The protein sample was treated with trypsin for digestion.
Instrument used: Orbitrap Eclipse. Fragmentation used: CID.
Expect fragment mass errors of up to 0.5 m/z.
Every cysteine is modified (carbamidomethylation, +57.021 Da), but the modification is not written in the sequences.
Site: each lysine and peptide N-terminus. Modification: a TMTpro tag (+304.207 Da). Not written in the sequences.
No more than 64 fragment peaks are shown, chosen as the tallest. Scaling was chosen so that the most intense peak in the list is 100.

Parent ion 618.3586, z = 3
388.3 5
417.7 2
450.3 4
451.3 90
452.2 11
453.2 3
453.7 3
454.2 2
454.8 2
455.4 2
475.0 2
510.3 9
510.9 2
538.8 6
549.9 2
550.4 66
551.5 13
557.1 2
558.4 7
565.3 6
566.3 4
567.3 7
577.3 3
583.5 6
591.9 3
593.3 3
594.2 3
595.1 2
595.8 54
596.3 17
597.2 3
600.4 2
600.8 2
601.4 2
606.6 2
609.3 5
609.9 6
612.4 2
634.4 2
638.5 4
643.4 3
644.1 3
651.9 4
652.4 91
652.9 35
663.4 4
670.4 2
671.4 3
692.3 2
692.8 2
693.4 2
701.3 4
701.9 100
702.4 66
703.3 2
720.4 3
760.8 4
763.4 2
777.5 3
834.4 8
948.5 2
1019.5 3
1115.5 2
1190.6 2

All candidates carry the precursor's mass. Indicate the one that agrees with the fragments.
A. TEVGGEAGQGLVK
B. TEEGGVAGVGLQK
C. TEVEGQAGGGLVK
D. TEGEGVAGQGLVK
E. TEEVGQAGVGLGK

C, peptide TEVEGQAGGGLVK. Compare the matched b and y ions: 8 for A, 7 for B, 13 for C, 10 for D and 9 for E.

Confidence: 99%
Assigned peaks: 417.7 is y6^2+, 451.3 is y1, 452.2 is y1 isotope, 510.3 is b7^2+, 538.8 is b8^2+, 550.4 is y2, 551.5 is y2 isotope, 567.3 is b9^2+, 595.8 is b10^2+, 634.4 is b3, 652.4 is b11^2+, 663.4 is y3, 701.9 is b12^2+, 720.4 is y4, 763.4 is b4, 777.5 is y5, 834.4 is y6, 948.5 is b6, 1019.5 is b7, 1190.6 is b10